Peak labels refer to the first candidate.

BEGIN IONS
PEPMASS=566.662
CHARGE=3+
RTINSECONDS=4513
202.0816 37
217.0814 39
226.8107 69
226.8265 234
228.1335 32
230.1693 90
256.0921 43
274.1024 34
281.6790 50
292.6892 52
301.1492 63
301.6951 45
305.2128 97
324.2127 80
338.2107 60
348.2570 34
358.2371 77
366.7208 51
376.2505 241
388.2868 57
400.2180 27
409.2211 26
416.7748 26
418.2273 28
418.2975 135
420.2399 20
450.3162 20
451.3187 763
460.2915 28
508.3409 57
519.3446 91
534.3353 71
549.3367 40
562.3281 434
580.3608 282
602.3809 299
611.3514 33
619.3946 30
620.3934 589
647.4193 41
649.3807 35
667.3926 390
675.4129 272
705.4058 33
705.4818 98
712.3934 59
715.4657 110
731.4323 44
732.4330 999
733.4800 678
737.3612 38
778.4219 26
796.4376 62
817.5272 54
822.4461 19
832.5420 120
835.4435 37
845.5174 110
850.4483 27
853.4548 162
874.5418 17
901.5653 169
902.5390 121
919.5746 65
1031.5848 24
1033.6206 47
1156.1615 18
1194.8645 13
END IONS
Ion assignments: 217.08 = int ES; 228.13 = int GLG; 256.09 = int GES-H2O; 274.10 = int GES; 281.68 = y(2)-H2O++; 305.21 = tag ion; 348.26 = a(1); 376.25 = b(1); 418.23 = y(5)-H2O++; 451.32 = y(1); 534.34 = a(2); 562.33 = b(2); 580.36 = y(2); 647.42 = a(3); 649.38 = y(3)-H2O; 667.39 = y(3); 675.41 = b(3); 732.43 = b(4); 778.42 = y(4)-H2O; 796.44 = y(4); 817.53 = a(5); 835.44 = y(5)-H2O; 845.52 = b(5); 853.45 = y(5); 874.54 = a(6); 902.54 = b(6); 1031.58 = b(7)
Best match: (+304.21)-AWLGLGESEK(+304.21), high, 99%
Theoretical neutral mass: 1696.9645 Da
Protein match: Uncharacterized protein (Bd0075, Q6MRK3)
Protein positions: 765-774
Species: Bdellovibrio bacteriovorus

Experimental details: The specimen is from Bdellovibrio bacteriovorus HD100. Proteolysis: trypsin. Instrument used: Orbitrap Fusion Lumos.